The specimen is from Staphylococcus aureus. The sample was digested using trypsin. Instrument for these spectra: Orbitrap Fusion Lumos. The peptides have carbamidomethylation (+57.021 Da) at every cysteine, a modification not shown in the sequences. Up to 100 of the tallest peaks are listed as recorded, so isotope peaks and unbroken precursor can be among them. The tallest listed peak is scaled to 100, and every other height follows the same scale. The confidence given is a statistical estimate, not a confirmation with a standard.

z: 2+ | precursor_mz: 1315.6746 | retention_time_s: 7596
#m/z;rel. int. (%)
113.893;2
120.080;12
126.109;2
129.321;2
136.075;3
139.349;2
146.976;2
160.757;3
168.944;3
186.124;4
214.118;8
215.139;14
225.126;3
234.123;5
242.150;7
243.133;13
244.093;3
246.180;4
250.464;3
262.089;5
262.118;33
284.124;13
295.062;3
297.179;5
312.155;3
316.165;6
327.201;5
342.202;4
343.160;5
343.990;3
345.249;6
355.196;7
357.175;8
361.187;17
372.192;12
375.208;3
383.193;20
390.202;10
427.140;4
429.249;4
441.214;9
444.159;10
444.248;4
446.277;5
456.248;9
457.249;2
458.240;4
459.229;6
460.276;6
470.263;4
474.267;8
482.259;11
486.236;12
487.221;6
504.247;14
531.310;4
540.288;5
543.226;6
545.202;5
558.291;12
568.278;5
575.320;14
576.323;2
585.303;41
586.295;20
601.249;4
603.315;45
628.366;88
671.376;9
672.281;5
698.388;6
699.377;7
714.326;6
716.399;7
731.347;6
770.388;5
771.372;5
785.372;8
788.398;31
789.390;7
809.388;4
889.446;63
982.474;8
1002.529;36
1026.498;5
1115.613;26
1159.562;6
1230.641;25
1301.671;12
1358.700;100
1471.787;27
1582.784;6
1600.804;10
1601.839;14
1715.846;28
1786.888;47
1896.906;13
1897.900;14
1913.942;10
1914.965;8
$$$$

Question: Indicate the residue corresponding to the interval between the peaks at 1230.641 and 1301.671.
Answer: Gap of 71.030 observed, consistent with residue mass 71.037 for alanine (A).

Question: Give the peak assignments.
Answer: 246.18: y2, 345.25: y3, 460.28: y4, 531.31: y5, 628.37: y6, 788.40: y7, 889.45: y8, 1002.53: y9, 1115.61: y10, 1230.64: y11, 1301.67: y12, 1358.70: y13, 1471.79: y14, 1715.85: y16, 1786.89: y17, 243.13: b2, 390.20: b3, 504.25: b4, 603.32: b5, 716.40: b6, 1159.56: b10, 770.39: y7-H2O, 771.37: y7-NH3, 225.13: b2-H2O, 372.19: b3-H2O, 486.24: b4-H2O, 487.22: b4-NH3, 585.30: b5-H2O, 698.39: b6-H2O, 699.38: b6-NH3, 215.14: a2, 575.32: a5, 186.12: int NV-CO, 214.12: int NV, 234.12: int FN-CO, 242.15: int IQ, 244.09: int GAD, 262.12: int FN, 284.12: int PAD, 327.20: int NVI, 342.20: int DII, 357.18: int IGAD, 361.19: int FNV, 383.19: int PADV, 474.27: int LFNV, 482.26: int PADVV, 120.08: immonium F, 576.32: a5 M+1

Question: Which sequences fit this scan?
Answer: ELFNVIQADEIGADIITCPADVVK - near certain, 99%

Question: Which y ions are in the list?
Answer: y2, y3, y4, y5, y6, y7, y8, y9, y10, y11, y12, y13, y14, y16 and y17.